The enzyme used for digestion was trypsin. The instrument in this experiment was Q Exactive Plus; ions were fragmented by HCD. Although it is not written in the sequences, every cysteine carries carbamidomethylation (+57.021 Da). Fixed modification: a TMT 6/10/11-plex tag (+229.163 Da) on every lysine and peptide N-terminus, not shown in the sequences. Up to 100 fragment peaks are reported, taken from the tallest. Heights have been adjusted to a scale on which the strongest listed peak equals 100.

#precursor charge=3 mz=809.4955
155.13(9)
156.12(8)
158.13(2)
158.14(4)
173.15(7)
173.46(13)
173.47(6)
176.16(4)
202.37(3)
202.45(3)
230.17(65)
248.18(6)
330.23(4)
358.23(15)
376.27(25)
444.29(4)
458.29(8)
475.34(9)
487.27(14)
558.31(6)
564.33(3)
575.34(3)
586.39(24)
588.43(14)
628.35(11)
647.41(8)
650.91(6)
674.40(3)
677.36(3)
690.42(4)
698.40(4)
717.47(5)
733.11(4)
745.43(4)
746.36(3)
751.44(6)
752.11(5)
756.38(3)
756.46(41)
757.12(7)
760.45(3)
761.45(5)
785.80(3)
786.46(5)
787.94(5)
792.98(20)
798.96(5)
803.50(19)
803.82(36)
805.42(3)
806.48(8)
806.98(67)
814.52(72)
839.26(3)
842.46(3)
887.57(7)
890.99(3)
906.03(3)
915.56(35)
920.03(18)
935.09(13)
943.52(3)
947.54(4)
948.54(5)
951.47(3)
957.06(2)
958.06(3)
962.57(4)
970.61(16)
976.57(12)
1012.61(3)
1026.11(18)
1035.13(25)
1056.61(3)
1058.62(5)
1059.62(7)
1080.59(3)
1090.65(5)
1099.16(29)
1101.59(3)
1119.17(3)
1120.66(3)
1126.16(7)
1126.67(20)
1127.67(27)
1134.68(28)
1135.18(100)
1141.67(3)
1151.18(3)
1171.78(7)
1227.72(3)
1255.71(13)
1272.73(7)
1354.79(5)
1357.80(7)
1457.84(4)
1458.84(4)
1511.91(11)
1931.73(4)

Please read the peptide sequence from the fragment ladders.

Precursor record: m/z 809.4955 | charge 3+ | neutral mass 2425.465 Da.

The y series is read from the C-terminus and starts from water plus a proton (19.018):
y1 376.27: +357.25 = K(+229.16)
y2 475.34: +99.07 = V
y3 588.43: +113.09 = L/I
y4 717.47: +129.04 = E
y5 814.52: +97.05 = P
y6 1171.78: +357.26 = K(+229.16)
y(n) 1511.91: +340.13 = residues left unassigned
Last y ion to MH+: 914.56 = residues left unassigned

The b-ion series, read from the N-terminus, with a start of 1.007 (one proton):
b1 358.23: +357.22 = Q with the terminal +229.16
b2 487.27: +129.04 = E
b3 558.31: +71.04 = A
b4 915.56: +357.25 = K(+229.16)
b5 1012.61: +97.05 = P
b6 1126.67: +114.06 = N
b7 1255.71: +129.04 = E

Peptide matched to the spectrum: QEAKPNEKPELVK, computed mass 2425.472 Da. The ladders do not distinguish L from I.

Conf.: 99%
Assigned peaks: 230.17 [intact tag], 330.23 [a1], 358.23 [b1], 376.27 [y1], 458.29 [b4++], 475.34 [y2], 487.27 [b2], 558.31 [b3], 586.39 [y6++], 588.43 [y3], 628.35 [b7++], 647.41 [y11+++], 650.91 [y7++], 690.42 [y12+++], 698.40 [int(KPNE)], 717.47 [y4], 756.46 [y9++], 803.50 [precursor-H2O+++], 803.82 [precursor-NH3+++], 806.98 [b8++], 814.52 [y5], 887.57 [a4], 915.56 [b4], 920.03 [b10++], 935.09 [y10++], 970.61 [y11++], 976.57 [b11++], 1012.61 [b5], 1026.11 [b12++], 1035.13 [y12++], 1126.67 [b6], 1127.67 [b6 isotope], 1171.78 [y6], 1255.71 [b7], 1511.91 [y9]